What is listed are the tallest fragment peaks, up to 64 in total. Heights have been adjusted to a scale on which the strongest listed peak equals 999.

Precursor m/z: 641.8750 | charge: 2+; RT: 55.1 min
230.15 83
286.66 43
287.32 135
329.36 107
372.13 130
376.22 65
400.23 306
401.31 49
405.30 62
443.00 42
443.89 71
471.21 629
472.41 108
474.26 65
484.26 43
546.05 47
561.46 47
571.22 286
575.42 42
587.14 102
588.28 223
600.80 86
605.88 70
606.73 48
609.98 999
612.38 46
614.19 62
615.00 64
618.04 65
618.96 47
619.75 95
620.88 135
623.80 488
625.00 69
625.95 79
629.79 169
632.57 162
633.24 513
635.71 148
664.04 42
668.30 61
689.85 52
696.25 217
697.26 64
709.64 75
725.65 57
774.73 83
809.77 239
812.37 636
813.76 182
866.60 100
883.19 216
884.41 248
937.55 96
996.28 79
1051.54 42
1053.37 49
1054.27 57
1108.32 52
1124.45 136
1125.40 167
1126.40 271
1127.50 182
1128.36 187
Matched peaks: 474.26 is y5, 587.14 is y6 +L, 812.37 is y8 +PQ, 883.19 is y9 +A, 287.32 is b1 +[TMT6plex]-G, 400.23 is b2 +L, 471.21 is b3 +A, 696.25 is b5 +PQ, 866.60 is b7 +LG, 937.55 is b8 +A, 1051.54 is b9 +N, 372.13 is a2, 668.30 is a5, 633.24 is prec-18^2, 401.31 is b2 isotope
Candidates:
1. [TMT6plex]-GLAPQLGANGR (0.99)
Elemental formula: C52[13C]4H96N17[15N]O16
Calculated mass: 1281.7356 Da
Mass error: -0.1 ppm
Matched intensity: 34%
Cleavages seen: 8 of 10
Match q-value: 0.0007
Source protein: Calmodulin-binding transcription activator 2 (Camta2, Q80Y50)
Order taken from the database: P4-Q5, G10-R11

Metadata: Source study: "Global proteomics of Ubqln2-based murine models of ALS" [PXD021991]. Species listed for the study: Homo sapiens and Mus musculus. For digestion, trypsin was used. Which fragmentation method? CID. Expect fragment mass errors of up to 0.5 m/z.